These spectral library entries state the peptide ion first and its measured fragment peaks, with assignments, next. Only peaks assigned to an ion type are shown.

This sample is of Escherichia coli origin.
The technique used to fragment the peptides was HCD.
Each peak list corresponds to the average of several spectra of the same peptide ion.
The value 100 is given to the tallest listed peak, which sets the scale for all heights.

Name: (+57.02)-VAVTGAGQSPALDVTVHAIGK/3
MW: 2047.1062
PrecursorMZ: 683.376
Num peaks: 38
141.10 4 int(PA-CO)
147.11 5 y1
157.13 6 int(AL-CO)
169.10 8 int(PA)
173.13 5 int(VT-CO)
183.11 12 int(VT-H2O)
185.09 4 int(SP)
185.13 8 int(AL)
186.13 4 y2-H2O
200.14 100 a2
201.13 8 int(VT)
204.14 18 y2
209.10 4 int(HA)
230.12 8 int(TGA)
256.13 4 int(SPA)
257.13 4 int(AGQ)
273.12 5 int(GQS)
282.18 5 int(PAL)
287.14 4 int(TGAG)
317.22 11 y3
322.19 4 int(HAI)
327.21 24 b3
388.26 12 y4
397.21 10 int(PALD)
409.22 4 int(TVHA)
428.25 8 b4
467.26 7 b5-H2O
485.27 4 b5
525.32 24 y5
610.86 8 y12++
654.37 4 y13++
725.44 17 y7
824.51 10 y8
939.54 20 y9
1052.62 10 y10
1123.67 7 y11
1220.71 44 y12
1307.74 16 y13
Assignment confidence: near certain, 99%

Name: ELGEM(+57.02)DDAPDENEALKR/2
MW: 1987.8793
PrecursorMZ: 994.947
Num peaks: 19
175.12 27 y1
215.14 8 a2
225.12 5 b2-H2O
243.13 4 b2
303.21 7 y2
411.19 2 b4-H2O
416.30 6 y3
487.34 8 y4
536.27 5 y9++
571.79 4 y10++
730.42 8 y6
859.46 20 y7
1054.52 4 y9-NH3
1071.54 100 y9
1125.55 4 y10-NH3
1142.58 89 y10
1240.58 7 y11-NH3
1257.60 21 y11
1372.63 7 y12
Assignment confidence: near certain, 98%

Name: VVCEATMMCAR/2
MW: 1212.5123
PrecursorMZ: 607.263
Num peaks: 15
84.04 12 Imm-E-H2O
102.06 12 Imm-E
171.15 100 a2
175.12 33 y1
199.14 34 b2
246.16 4 y2
302.16 6 b3
332.14 4 y3-NH3
349.16 4 y3
480.21 4 y4
611.25 12 y5
712.30 18 y6
783.33 17 y7
912.37 6 y8
1015.39 64 y9
Assignment confidence: near certain, 99%

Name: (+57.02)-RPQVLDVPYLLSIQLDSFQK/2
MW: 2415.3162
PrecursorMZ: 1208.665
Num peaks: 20
257.16 13 y2-H2O
275.17 17 y2
422.24 19 y3
509.28 53 y4
624.30 22 y5
651.40 9 b5
737.39 18 y6
766.43 100 b6
865.49 71 b7
1065.57 17 y9
1238.69 22 b10
1323.78 8 a11
1351.79 31 b11
1438.81 12 b12
1523.90 14 a13
1551.88 41 b13
1650.91 15 y14
1651.94 16 y14 M+1
1679.94 12 b14
1908.08 26 b16
Assignment confidence: near certain, 98%